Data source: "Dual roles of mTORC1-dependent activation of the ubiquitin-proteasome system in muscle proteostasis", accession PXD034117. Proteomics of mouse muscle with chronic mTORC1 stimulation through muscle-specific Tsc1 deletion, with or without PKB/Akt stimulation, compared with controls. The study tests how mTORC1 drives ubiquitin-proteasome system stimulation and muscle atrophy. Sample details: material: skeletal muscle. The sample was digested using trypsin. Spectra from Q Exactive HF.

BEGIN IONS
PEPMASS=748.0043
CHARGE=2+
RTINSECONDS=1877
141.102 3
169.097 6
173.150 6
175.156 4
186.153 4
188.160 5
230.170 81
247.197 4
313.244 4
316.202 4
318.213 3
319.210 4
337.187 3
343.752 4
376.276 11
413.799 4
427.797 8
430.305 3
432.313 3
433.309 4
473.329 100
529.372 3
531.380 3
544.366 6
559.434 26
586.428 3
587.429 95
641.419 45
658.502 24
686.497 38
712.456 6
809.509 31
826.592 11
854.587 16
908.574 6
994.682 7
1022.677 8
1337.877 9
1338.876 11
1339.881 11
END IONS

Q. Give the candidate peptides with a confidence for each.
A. (tmt)-K(tmt)VPAPAPK(tmt) 99%

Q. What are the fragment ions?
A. 376.276 [y1] | 473.329 [y2] | 544.366 [y3] | 641.419 [y4] | 712.456 [y5] | 809.509 [y6] | 908.574 [y7] | 587.429 [b1] | 686.497 [b2] | 854.587 [b4] | 427.797 [b4 2+] | 1022.677 [b6] | 559.434 [a1] | 658.502 [a2] | 826.592 [a4] | 994.682 [a6] | 141.102 [PA-CO internal] | 169.097 [PA internal] | 337.187 [PAPA internal] | 230.170 [tag ion]